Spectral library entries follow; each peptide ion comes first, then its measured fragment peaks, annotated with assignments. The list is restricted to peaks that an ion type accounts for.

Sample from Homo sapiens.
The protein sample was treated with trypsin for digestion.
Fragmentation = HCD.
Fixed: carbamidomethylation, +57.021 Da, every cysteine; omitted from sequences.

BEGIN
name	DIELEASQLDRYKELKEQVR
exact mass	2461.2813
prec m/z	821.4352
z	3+
mz Abundance assignment
175.119 0.10 y1
201.123 1.00 a2
215.139 0.08 int. IE-CO
225.124 0.03 int. IE-H2O
229.118 0.41 b2
243.134 0.09 int. IE
358.161 0.35 b3
402.246 0.05 y3
471.245 0.05 b4
531.288 0.05 y4
600.291 0.03 b5
659.386 0.04 y5
674.889 0.19 y10^2
723.896 0.03 y11-NH3^2
732.404 0.03 y11^2
732.908 0.03 y11^2 isotope
772.466 0.06 y6
788.944 0.06 y12^2
852.974 0.07 y13^2
896.489 0.19 y14^2
901.512 0.07 y7
923.000 0.04 y15-H2O^2
923.497 0.07 y15-NH3^2
932.008 0.46 y15^2
987.525 0.09 y16-H2O^2
988.024 0.12 y16-NH3^2
996.529 0.48 y16^2
1029.616 0.03 y8
1044.562 0.06 y17-NH3^2
1053.070 0.32 y17^2
1108.591 0.08 y18-H2O^2
1109.086 0.13 y18-NH3^2
1114.530 0.11 b10
1117.594 0.38 y18^2
END
Estimated confidence: 0.99

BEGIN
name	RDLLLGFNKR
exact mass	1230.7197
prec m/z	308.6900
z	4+
mz Abundance assignment
112.088 0.02 immonium R-NH3
120.082 0.20 immonium F
143.119 0.04 int. LG-CO
157.110 0.01 y1-H2O
158.094 0.01 y1-NH3
171.114 0.05 int. LG
175.121 0.16 y1
177.104 0.18 int. GF-CO
199.182 0.07 int. LL-CO
205.099 0.03 int. GF
227.177 0.02 int. LL
243.147 0.01 int. NK
255.111 0.05 b2-NH3
272.138 0.89 b2
282.669 0.05 y4^2
303.216 0.07 y2
311.180 0.23 y5^2
357.227 0.17 a3
367.213 0.03 b3-H2O
367.723 0.25 y6^2
385.223 1.00 b3
400.234 0.06 y3-NH3
417.260 0.28 y3
424.264 0.01 y7^2
470.313 0.10 a4
480.297 0.01 b4-H2O
498.308 0.27 b4
547.301 0.01 y4-NH3
564.330 0.18 y4
604.326 0.04 y5-NH3
621.352 0.48 y5
734.436 0.01 y6
END
Estimated confidence: 0.99

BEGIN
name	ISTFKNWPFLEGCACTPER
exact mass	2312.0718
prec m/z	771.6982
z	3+
mz Abundance assignment
102.055 0.09 immonium E
120.081 0.27 immonium F
133.043 0.11 immonium C(cam)
159.092 0.21 immonium W
173.129 0.32 a2
175.119 0.19 y1
201.123 0.23 b2
215.139 0.08 int. LE-CO
217.134 0.13 int. PF-CO
243.132 0.06 int. LE
245.128 0.17 int. PF
284.162 0.07 b3-H2O
301.128 0.06 int. NW
358.211 0.08 int. PFL
384.187 0.10 y3-NH3
401.214 0.41 y3
487.256 0.11 int. PFLE
487.758 0.13 b8^2
502.261 0.24 y4
561.296 0.08 b9^2
662.292 0.43 y5
673.352 0.07 b11-H2O^2
733.329 0.49 y6
860.431 0.07 b7-NH3
877.458 0.25 b7
950.380 1.00 y8
1079.423 0.73 y9
1121.579 0.23 b9
1192.509 0.27 y10
1339.565 0.08 y11
1436.624 0.14 y12
END
Estimated confidence: 0.99

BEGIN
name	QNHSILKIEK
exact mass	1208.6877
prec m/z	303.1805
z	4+
mz Abundance assignment
110.073 0.20 immonium H
129.104 1.00 y1-H2O
130.088 0.22 y1-NH3
147.114 0.26 y1
215.141 0.07 int. IE-CO
225.100 0.14 b2-H2O
225.591 0.04 b4-NH3^2
242.189 0.10 int. LK
243.136 0.06 int. IE
250.659 0.09 y4-NH3^2
252.111 0.05 int. NH
258.147 0.38 y2-H2O
259.129 0.07 y2-NH3
259.173 0.06 y4^2
276.158 0.25 y2
298.678 0.04 parent-H2O^4
298.928 0.06 parent-NH3^4
315.716 0.23 y5^2
361.220 0.05 y9^3
363.144 0.20 b3-NH3
371.233 0.06 y3-H2O
389.243 0.44 y3
449.193 0.07 b4-H2O
450.177 0.45 b4-NH3
467.204 0.18 b4
499.328 0.05 y4-H2O
517.337 0.32 y4
563.263 0.19 b5-NH3
630.425 0.13 y5
676.348 0.11 b6-NH3
END
Estimated confidence: 0.99